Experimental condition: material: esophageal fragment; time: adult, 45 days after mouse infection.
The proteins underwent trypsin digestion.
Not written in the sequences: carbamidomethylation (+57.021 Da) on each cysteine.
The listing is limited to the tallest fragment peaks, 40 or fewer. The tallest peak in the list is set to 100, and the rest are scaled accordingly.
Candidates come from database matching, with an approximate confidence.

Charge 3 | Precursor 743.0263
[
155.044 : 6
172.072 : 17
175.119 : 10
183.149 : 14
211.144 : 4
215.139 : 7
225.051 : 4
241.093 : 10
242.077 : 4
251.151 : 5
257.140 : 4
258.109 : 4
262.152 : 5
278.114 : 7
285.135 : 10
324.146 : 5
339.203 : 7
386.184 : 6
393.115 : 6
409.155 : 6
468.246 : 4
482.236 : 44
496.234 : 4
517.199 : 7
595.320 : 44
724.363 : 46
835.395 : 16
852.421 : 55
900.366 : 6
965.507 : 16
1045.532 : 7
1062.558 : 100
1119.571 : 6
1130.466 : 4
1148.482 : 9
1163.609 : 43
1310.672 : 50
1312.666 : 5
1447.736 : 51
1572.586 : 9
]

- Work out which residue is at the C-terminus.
  Arginine, symbol R.

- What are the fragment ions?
  b2-NH3 at 155.044 | b2 at 172.072 | y1 at 175.119 | PL-CO internal at 183.149 | PL internal at 211.144 | b3-H2O at 241.093 | b3-NH3 at 242.077 | IH internal at 251.151 | HF-CO internal at 257.140 | QE internal at 258.109 | y2 at 262.152 | YN internal at 278.114 | HF internal at 285.135 | PLQ internal at 339.203 | HFT internal at 386.184 | YNM internal at 409.155 | PLQE internal at 468.246 | y4 at 482.236 | NMIH internal at 496.234 | y5 at 595.320 | y6 at 724.363 | y7-NH3 at 835.395 | y7 at 852.421 | b8-NH3 at 900.366 | y8 at 965.507 | y9-NH3 at 1045.532 | y9 at 1062.558 | b10-NH3 at 1148.482 | y10 at 1163.609 | y11 at 1310.672 | y12 at 1447.736

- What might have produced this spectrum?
  NGSYNMIHFTPLQELGYSR [99%]

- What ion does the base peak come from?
  Peak m/z 1062.558 -> y9: the last 9 residues (PLQELGYSR), charge 1+.

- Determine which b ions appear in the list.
  b2.